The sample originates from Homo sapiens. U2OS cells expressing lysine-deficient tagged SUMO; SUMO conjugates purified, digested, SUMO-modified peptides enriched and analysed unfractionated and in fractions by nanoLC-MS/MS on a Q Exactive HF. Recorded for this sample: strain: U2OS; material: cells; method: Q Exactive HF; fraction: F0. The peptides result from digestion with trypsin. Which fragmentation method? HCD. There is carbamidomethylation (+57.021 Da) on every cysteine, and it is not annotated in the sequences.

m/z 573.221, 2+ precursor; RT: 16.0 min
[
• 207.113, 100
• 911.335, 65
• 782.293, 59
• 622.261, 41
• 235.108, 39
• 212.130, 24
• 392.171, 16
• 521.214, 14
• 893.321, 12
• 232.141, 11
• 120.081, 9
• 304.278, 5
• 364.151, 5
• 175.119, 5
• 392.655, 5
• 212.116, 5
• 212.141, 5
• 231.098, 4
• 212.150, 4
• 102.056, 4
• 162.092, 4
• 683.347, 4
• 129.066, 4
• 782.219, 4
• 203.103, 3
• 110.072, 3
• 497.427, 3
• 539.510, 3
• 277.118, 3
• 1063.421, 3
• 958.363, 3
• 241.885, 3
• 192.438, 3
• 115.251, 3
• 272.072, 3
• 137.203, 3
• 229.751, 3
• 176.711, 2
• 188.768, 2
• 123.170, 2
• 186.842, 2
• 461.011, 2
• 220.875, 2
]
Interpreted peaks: 175.119 y1 +R | 232.141 y2 +G | 392.171 y3 +C | 521.214 y4 +E | 622.261 y5 +T | 782.293 y6 +C | 911.335 y7 +E | 235.108 b2 +SF | 364.151 b3 +E | 893.321 y7-18 | 207.113 a2 | 203.103 TE-28 internal | 231.098 TE internal | 277.118 FE internal | 102.056 imm E | 120.081 imm F
Candidate peptides:
1. SFECTECGR - 99%
Elemental formula: C44H68N14O18S2 | Bond coverage: 7 of 8 | Neutral mass: 1144.427 Da | Residues whose order the peaks leave open: S1-F2